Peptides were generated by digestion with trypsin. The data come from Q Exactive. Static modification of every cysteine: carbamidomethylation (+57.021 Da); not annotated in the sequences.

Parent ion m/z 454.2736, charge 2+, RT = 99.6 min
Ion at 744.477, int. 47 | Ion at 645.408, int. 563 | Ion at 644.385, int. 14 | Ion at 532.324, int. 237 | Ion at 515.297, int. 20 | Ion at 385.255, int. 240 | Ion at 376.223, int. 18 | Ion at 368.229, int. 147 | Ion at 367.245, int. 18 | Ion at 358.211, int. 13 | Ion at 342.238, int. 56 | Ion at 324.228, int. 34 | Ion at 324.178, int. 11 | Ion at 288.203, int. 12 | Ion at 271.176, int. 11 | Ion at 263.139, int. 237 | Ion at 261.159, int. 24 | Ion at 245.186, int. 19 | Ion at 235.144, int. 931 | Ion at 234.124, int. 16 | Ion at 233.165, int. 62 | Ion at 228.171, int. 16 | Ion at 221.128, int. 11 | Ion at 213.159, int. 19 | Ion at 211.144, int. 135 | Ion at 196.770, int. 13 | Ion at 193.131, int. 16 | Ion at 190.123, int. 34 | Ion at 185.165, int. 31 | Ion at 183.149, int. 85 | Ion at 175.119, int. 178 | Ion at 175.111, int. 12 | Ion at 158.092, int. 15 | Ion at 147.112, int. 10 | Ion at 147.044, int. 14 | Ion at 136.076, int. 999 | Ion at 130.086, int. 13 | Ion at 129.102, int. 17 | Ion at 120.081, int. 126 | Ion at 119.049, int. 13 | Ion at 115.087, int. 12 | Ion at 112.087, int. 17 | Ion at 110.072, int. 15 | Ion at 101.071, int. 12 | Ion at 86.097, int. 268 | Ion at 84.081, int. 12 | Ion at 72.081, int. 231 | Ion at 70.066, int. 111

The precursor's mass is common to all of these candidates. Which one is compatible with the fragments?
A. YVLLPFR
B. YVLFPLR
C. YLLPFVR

Best fit: B
Matched b and y ions per candidate: 6 for A, 8 for B and 2 for C.

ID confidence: near certain
Peak labels: Imm-P = 70.066 | Imm-V = 72.081 | Imm-L/I = 86.097 | Imm-R-NH3 = 112.087 | Imm-F = 120.081 | Imm-Y = 136.076 | y1-NH3 = 158.092 | y1 = 175.119 | int(PL-CO) = 183.149 | int(VL-CO) = 185.165 | int(PL) = 211.144 | int(VL) = 213.159 | int(LF-CO) = 233.165 | a2 = 235.144 | int(LF) = 261.159 | b2 = 263.139 | y2-NH3 = 271.176 | y2 = 288.203 | b3-H2O = 358.211 | y3-H2O = 367.245 | y3-NH3 = 368.229 | b3 = 376.223 | y3 = 385.255 | y4-NH3 = 515.297 | y4 = 532.324 | y5 = 645.408 | y6 = 744.477